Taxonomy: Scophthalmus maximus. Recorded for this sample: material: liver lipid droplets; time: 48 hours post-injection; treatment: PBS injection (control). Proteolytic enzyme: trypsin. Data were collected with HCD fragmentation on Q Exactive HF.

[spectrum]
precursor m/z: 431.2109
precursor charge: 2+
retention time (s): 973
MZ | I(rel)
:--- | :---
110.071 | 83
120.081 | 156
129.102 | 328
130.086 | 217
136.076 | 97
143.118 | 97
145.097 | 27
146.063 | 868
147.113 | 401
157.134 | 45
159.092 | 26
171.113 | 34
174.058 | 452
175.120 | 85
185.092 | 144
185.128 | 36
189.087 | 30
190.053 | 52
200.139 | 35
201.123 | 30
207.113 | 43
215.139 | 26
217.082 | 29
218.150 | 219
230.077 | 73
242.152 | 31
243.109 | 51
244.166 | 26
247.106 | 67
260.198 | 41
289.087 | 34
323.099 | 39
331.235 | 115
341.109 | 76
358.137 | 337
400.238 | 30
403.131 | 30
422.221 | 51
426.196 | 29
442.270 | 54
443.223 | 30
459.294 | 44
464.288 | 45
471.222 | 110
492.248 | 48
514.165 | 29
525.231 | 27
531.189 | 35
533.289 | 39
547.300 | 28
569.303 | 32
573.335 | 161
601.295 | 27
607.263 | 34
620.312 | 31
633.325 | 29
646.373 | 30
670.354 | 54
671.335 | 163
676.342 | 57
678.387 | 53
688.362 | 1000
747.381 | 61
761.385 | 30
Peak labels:
147.113	y1 +K
218.150	y2 +A
331.235	y3 +I
459.294	y4 +Q
573.335	y5 +N
688.362	y6 +D
174.058	b1 +[Acetyl]-M
289.087	b2 +D
403.131	b3 +N
531.189	b4 +Q
129.102	y1-H2O
130.086	y1-NH3
200.139	y2-H2O
201.123	y2-NH3
442.270	y4-NH3
670.354	y6-H2O
671.335	y6-NH3
514.165	b4-NH3
146.063	a1
157.134	internal-IA-CO
185.128	internal-IA
230.077	internal-DN
242.152	internal-QI
243.109	internal-NQ
358.137	internal-DNQ
471.222	internal-DNQI
Candidate: [Acetyl]-MDNQIAK
Confidence: 99%
PTMs: acetylation on the N-terminus | Calculated monoisotopic mass: 860.4062 Da | Backbone bonds with an ion: 6 of 6